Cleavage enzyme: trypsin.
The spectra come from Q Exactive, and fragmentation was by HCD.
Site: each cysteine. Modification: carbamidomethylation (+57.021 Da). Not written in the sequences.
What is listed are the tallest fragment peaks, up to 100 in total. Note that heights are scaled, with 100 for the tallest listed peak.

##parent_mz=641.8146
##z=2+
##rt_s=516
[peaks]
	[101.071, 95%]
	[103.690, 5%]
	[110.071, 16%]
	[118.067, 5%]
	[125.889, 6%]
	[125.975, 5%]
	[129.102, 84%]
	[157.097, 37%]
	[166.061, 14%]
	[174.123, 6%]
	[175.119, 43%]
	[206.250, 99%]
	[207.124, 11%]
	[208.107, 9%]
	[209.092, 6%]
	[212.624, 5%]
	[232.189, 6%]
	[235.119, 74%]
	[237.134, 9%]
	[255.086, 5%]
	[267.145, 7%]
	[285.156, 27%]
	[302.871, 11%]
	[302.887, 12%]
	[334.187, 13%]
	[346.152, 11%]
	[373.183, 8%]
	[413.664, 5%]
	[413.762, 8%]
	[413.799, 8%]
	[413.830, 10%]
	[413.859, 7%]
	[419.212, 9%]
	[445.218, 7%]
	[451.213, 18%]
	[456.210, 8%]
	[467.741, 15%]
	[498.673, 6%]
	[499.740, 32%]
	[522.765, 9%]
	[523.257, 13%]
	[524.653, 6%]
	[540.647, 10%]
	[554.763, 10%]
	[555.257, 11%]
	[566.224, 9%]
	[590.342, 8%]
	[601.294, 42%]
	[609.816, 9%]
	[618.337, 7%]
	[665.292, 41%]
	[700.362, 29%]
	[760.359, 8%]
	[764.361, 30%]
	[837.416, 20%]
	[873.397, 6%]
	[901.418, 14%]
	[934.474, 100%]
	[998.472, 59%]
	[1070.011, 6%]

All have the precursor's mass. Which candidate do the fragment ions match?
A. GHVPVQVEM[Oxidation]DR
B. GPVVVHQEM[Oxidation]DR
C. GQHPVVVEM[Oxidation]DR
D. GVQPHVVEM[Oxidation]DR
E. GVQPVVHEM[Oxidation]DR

Option D, GVQPHVVEM[Oxidation]DR. The b and y ion matches total 5 for A, 3 for B, 6 for C, 12 for D and 9 for E.

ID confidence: 0.99
Matched peaks: 101.071: imm. Q, 110.071: imm. H, 129.102: a2+, 157.097: b2+, 175.119: y1+, 267.145: b3-H2O+, 285.156: b3+, 334.187: int(PHV), 373.183: y3-CH4SO+, 419.212: y7-CH4SO++, 451.213: y7++, 467.741: y8-CH4SO++, 499.740: y8++, 554.763: b10++, 555.257: y9-NH3++, 566.224: y4+, 590.342: a6+, 601.294: y5-CH4SO+, 609.816: p-CH4SO++, 618.337: b6+, 665.292: y5+, 700.362: y6-CH4SO+, 764.361: y6+, 837.416: y7-CH4SO+, 901.418: y7+, 934.474: y8-CH4SO+, 998.472: y8+